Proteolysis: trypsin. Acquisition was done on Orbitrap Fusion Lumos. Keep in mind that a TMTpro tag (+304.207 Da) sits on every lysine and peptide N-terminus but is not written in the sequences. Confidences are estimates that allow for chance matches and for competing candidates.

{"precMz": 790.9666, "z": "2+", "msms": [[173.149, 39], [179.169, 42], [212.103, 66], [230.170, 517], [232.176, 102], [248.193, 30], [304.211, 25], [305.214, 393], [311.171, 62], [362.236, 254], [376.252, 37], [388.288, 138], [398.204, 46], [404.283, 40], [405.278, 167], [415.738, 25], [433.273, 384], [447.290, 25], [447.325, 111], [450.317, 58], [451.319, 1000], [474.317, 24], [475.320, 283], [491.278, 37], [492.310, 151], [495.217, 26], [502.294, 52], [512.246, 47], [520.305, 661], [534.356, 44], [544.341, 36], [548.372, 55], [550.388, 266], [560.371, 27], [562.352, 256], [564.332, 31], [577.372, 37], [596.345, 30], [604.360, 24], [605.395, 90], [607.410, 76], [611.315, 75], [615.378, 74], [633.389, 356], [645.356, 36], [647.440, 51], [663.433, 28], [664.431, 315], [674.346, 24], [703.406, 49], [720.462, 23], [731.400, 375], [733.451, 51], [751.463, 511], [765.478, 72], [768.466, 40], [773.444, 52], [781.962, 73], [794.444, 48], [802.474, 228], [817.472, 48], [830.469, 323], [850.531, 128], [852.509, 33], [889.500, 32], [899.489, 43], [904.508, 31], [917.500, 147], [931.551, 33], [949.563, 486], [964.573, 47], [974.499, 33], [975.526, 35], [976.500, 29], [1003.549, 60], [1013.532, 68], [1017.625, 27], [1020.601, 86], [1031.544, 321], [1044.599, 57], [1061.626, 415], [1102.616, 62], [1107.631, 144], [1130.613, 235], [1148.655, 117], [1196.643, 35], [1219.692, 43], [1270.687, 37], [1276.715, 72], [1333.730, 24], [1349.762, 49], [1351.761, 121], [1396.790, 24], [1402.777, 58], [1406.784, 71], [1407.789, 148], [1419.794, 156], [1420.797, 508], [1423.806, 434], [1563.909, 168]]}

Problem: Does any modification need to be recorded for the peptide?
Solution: No.

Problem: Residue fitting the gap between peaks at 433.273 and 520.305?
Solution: The difference is 87.032, which corresponds to serine (S), residue mass 87.032.

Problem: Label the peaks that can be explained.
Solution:
451.319	y1 +K
550.388	y2 +V
664.431	y3 +N
751.463	y4 +S
850.531	y5 +V
964.573	y6 +N
1061.626	y7 +P
1148.655	y8 +S
1219.692	y9 +A
362.236	b1 +G
433.273	b2 +A
520.305	b3 +S
731.400	b5 +PN
830.469	b6 +V
917.500	b7 +S
1031.544	b8 +N
1130.613	b9 +V
733.451	y4-H2O
1044.599	y7-NH3
502.294	b3-H2O
899.489	b7-H2O
1013.532	b8-H2O
405.278	a2
492.310	a3
703.406	a5
802.474	a6
889.500	a7
1003.549	a8
1102.616	a9
781.962	precursor-H2O++
212.103	int PN
311.171	int PNV
398.204	int SPNV
512.246	int PNVSN
611.315	int PNVSNV
305.214	intact tag

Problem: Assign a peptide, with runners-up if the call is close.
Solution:
1. GASPNVSNVK (99%)

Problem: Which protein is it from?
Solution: Ankyrin-1 (Ank1, Q02357), residues 423 to 432.

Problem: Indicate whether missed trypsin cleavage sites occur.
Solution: Missed cleavages: none.